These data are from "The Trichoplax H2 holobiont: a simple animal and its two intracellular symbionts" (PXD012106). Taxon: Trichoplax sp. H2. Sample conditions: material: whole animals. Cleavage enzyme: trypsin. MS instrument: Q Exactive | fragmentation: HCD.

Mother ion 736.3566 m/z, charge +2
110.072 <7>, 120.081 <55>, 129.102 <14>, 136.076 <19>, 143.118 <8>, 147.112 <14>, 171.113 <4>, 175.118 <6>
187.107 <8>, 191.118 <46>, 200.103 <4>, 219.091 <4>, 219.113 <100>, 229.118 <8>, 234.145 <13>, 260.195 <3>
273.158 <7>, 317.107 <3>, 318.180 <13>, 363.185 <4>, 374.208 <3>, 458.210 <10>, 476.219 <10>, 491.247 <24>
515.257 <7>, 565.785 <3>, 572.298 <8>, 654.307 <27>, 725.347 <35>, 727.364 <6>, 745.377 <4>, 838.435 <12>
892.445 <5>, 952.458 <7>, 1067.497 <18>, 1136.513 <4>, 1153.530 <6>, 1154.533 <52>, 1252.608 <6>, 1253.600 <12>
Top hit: FAVSN[Deamidated]NIAYGAESK
Certainty: fairly high, 90%
Alternative assignments: FAVSNN[Deamidated]IAYGAESK (very low, 5%)
Same sequence; the site is what is uncertain.
PTMs: deamidation on N5 | Formula: C65H98N16O23 | Share of listed intensity explained: 83% | Bond coverage: 11 of 13 | Protein match: Uncharacterized protein (TRIADDRAFT_63461, B3RIV0) | Protein positions: 345-358 | Precursor neutral mass: 1470.699 Da
Identified fragments, assuming the first: 120.08 [Imm-F], 129.10 [y1-H2O], 136.08 [Imm-Y], 143.12 [int AV-CO], 147.11 [y1], 171.11 [int AV], 187.11 [int VS], 191.12 [a2], 219.11 [b2], 234.15 [y2], 317.11 [int SN[Deamidated]N], 318.18 [b3], 363.19 [y3], 491.25 [y5], 654.31 [y6], 725.35 [y7], 727.36 [parent-H2O²⁺], 838.44 [y8], 952.46 [y9], 1067.50 [y10], 1136.51 [y11-H2O], 1154.53 [y11], 1253.60 [y12]